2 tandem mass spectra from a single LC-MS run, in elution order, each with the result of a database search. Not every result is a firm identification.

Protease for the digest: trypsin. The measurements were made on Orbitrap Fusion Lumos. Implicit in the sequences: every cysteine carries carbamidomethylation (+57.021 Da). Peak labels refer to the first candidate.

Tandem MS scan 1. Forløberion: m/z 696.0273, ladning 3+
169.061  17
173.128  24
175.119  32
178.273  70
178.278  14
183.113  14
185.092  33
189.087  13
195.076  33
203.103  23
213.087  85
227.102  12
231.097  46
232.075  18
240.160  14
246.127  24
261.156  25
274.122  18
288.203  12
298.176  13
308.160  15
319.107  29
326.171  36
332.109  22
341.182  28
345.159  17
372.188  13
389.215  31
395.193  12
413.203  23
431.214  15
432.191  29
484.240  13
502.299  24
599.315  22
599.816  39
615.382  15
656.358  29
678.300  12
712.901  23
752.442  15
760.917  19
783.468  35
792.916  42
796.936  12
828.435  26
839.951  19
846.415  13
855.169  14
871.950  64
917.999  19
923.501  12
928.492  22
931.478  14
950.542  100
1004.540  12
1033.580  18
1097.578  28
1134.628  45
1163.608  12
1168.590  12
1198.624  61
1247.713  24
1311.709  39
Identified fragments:
* 261.16 = y2
* 389.22 = y3
* 502.30 = y4
* 615.38 = y5
* 752.44 = y6
* 950.54 = y8
* 1097.58 = y9
* 1198.62 = y10
* 599.82 = y10++
* 1311.71 = y11
* 656.36 = y11++
* 712.90 = y12++
* 792.92 = y13++
* 828.44 = y14++
* 871.95 = y15++
* 928.49 = y16++
* 231.10 = b2
* 431.21 = b4
* 372.19 = y3-NH3
* 1033.58 = y9-CH4SO
* 1134.63 = y10-CH4SO
* 1247.71 = y11-CH4SO
* 760.92 = y13-CH4SO++
* 839.95 = y15-CH4SO++
* 213.09 = b2-H2O
* 326.17 = b3-H2O
* 413.20 = b4-H2O
* 484.24 = b5-H2O
* 203.10 = a2
* 232.08 = int. AC
* 246.13 = int. CI-CO
* 274.12 = int. CI
* 319.11 = int. SAC
* 345.16 = int. ACI
* 432.19 = int. LSAC
Suggested sequence: (ac)-TSLSACIITM(ox)PTHLIQNK
Est. probability: 0.80
Alternatives: none

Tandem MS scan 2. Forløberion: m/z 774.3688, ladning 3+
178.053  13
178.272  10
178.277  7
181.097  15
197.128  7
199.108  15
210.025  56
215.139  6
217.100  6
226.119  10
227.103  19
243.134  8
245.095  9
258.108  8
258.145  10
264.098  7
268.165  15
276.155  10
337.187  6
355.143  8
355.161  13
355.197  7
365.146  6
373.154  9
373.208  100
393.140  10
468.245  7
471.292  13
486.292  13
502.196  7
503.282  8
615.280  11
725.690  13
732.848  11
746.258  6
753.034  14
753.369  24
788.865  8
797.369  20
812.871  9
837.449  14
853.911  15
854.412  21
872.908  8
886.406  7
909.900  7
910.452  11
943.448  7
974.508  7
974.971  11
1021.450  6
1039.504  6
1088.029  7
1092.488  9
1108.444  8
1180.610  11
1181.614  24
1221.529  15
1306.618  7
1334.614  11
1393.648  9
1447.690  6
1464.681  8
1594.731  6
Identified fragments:
* 276.16 = y2
* 373.21 = y3
* 486.29 = y4
* 837.45 = y7
* 974.51 = y8
* 1306.62 = y10
* 1393.65 = y11
* 1464.68 = y12
* 732.85 = y12++
* 797.37 = y13++
* 853.91 = y14++
* 910.45 = y15++
* 974.97 = y16++
* 245.10 = b2
* 373.15 = b3
* 502.20 = b4
* 615.28 = b5
* 258.15 = y2-H2O
* 355.20 = y3-H2O
* 181.10 = b2-CH4SO
* 355.14 = b3-H2O
* 909.90 = b15-NH3++
* 217.10 = a2
* 753.03 = parent-CH4SO+++
* 199.11 = int. PE-CO
* 215.14 = int. EL-CO
* 226.12 = int. PQ
* 227.10 = int. PE
* 243.13 = int. EL
* 258.11 = int. QE
* 355.16 = int. PQE
* 468.25 = int. PQEL
* 753.37 = parent-CH4SO+++ M+1
* 854.41 = y14++ M+1
Suggested sequence: M(ox)PQELIEASNW(diox)HGFFLPEK
Est. probability: 0.85
Alternatives: none
PTMs: oxidation on M1 and dioxidation on W11; Theoretical neutral mass: 2320.0834 Da; Precursor mass error: +0.5 ppm; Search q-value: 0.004; Residues whose order the peaks leave open: M1-P2, N10-W11, G13-F15, E18-K19